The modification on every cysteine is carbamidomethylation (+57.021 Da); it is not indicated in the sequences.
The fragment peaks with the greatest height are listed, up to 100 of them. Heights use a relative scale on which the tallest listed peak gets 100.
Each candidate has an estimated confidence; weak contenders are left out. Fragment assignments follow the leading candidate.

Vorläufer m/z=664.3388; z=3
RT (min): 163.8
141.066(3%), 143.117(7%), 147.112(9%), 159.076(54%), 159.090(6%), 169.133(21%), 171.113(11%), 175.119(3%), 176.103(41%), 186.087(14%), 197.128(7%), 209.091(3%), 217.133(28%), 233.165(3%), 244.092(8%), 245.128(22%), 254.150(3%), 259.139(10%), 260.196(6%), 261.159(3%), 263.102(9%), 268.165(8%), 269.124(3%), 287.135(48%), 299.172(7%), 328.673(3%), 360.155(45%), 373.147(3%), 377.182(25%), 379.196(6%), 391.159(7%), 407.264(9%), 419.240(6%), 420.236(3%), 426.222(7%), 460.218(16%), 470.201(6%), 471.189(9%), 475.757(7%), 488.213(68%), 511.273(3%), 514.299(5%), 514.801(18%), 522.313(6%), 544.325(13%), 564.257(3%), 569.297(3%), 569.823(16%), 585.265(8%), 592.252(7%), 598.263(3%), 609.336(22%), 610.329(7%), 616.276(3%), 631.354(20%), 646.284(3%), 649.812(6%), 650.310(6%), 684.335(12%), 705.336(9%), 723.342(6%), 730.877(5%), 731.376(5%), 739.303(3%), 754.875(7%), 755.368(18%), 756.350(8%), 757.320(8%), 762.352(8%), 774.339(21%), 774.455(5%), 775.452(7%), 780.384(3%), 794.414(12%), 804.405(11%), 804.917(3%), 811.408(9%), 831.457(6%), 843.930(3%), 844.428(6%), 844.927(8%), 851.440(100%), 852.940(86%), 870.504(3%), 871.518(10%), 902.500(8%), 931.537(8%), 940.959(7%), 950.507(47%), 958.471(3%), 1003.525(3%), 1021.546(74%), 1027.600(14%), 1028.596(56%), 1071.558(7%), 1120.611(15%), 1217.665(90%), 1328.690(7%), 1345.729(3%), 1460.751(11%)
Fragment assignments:
147.11 y1
260.20 y2
407.26 y3
544.33 y4
631.35 y5
794.41 y6
851.44 y7
426.22 y7++
950.51 y8
475.76 y8++
1021.55 y9
511.27 y9++
1120.61 y10
1217.67 y11
609.34 y11++
1345.73 y12
1460.75 y13
730.88 y13++
804.41 y14++
852.94 y15++
159.08 b2
287.14 b3
646.28 b6
774.34 b7
1003.53 y9-H2O
1328.69 y12-NH3
843.93 y15-H2O++
844.43 y15-NH3++
141.07 b2-H2O
269.12 b3-H2O
757.32 b7-NH3
259.14 a3
143.12 internal-VA-CO
169.13 internal-PV-CO
171.11 internal-VA
186.09 internal-GQ
197.13 internal-PV
217.13 internal-PF-CO
233.17 internal-FL-CO
244.09 internal-DQ
245.13 internal-PF
261.16 internal-FL
263.10 internal-FD
268.17 internal-PVA
360.16 internal-PFD
391.16 internal-FDQ
488.21 internal-QPFD
585.27 internal-PFDQP
684.34 internal-PFDQPV
731.38 y13++ M+1
844.93 y15-NH3++ M+1
Proposed peptide: TGQPFDQPVAVGYSHFLK - confident
Modified residues: none
Monoisotopic mass: 1989.9949 Da
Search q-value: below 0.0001
Order not fixed by the main ion series: T1-G2

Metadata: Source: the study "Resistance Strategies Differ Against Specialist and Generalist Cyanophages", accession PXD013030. The sample: organism: Synechococcus; treatment: cyanophage infection. Digestion enzyme: trypsin. Which instrument and fragmentation? Q Exactive and HCD.